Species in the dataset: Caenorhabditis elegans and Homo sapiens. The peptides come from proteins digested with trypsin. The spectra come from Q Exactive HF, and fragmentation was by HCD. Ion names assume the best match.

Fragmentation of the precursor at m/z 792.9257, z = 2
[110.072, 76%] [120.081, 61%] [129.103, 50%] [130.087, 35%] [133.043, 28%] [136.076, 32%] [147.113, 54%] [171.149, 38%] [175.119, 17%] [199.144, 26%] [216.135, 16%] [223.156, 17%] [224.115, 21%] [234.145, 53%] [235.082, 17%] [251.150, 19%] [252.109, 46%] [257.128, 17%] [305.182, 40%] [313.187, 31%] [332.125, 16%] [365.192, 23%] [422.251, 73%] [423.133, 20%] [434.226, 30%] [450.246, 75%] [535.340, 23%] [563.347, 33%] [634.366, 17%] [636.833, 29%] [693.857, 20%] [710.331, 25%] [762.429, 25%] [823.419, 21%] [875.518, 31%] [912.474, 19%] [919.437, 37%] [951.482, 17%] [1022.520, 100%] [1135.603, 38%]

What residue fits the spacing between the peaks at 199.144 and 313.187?
Taking the difference yields 114.043, in agreement with asparagine (N), residue mass 114.043.

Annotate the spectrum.
147.113	y1 +K
234.145	y2 +S
305.182	y3 +A
434.226	y4 +E
710.331	y6 +FE
823.419	y7 +L
951.482	y8 +Q
1022.520	y9 +A
1135.603	y10 +I
636.833	y11²⁺ +H
693.857	y12²⁺ +N
199.144	b2 +VV
313.187	b3 +N
450.246	b4 +H
634.366	b6 +IA
762.429	b7 +Q
875.518	b8 +L
129.103	y1-H2O
130.087	y1-NH3
216.135	y2-H2O
171.149	a2
422.251	a4
223.156	HI-CO internal
224.115	NH-CO internal
251.150	HI internal
252.109	NH internal
365.192	NHI internal
110.072	immonium H
120.081	immonium F

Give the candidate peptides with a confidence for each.
VVNHIAQLFEEASK 0.99

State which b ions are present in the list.
b2, b3, b4, b6, b7 and b8.

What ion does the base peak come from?
mz=1022.520; ion=y9; description=the last 9 residues (AQLFEEASK), charge 1+

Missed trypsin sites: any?
Count: 0.

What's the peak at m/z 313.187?
What appears at m/z 313.187 is b3, namely the first 3 residues (VVN), charge 1+.